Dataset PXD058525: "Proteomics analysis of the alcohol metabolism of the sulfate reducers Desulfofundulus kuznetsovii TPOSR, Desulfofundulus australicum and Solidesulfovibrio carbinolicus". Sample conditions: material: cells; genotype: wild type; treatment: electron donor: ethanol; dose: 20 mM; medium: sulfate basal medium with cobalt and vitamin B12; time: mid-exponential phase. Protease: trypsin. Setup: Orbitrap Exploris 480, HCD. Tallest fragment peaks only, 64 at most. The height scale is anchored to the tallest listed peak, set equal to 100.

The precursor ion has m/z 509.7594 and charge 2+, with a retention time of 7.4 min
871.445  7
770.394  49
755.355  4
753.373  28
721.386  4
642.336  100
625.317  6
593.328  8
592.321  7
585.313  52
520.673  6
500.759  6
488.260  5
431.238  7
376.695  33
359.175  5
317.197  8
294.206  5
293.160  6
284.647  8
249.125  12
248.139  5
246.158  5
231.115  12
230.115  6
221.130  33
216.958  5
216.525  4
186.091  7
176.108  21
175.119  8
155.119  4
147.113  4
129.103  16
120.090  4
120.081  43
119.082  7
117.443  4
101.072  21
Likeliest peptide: FTQGPGNAAR
Chance of being right: 99%
Next best: none close
Modifications: none
Explained intensity: 74%
Backbone bonds with an ion: 9 of 9
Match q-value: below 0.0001
Source protein: histidine kinase (C3Y92_01945, A0A4P6HLW8)
Location: 737-746
Observed mass: 1017.504 Da
Order not fixed by the main ion series: none
Explained peaks: 101.072 imm Q, 120.081 imm F, 175.119 y1, 221.130 a2, 230.115 internal TQ, 231.115 b2-18, 246.158 y2, 249.125 b2, 284.647 y6-17^2+, 293.160 y6^2+, 317.197 y3, 359.175 b3-18, 431.238 y4, 488.260 y5, 500.759 precursor-18^2+, 585.313 y6, 642.336 y7, 753.373 y8-17, 755.355 b8-18, 770.394 y8, 871.445 y9